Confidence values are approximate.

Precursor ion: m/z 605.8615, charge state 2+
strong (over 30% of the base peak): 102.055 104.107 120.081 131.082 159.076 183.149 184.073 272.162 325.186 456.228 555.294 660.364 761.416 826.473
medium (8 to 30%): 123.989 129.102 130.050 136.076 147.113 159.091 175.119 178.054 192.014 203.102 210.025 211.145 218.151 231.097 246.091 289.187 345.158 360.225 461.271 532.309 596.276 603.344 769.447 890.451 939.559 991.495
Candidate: SALLGPALALER - fairly confident
Chemical formula: C54H95N15O16
Calculated mass: 1209.7081 Da
Precursor error: +0.3 ppm
Share of listed intensity explained: 31%
Bonds covered: 5 of 11
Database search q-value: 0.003
Precursor neutral mass: 1209.708 Da
Labelled peaks: 102.055 (imm E); 131.082 (a2); 159.076 (b2); 175.119 (y1); 272.162 (b3); 461.271 (y9-18^2+); 769.447 (y7); 826.473 (y8); 939.559 (y9)

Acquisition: The sample was digested using trypsin. Mass spectrometer: Orbitrap Fusion. Fragment peaks have been charge-reduced to 1+ wherever their charge could be determined.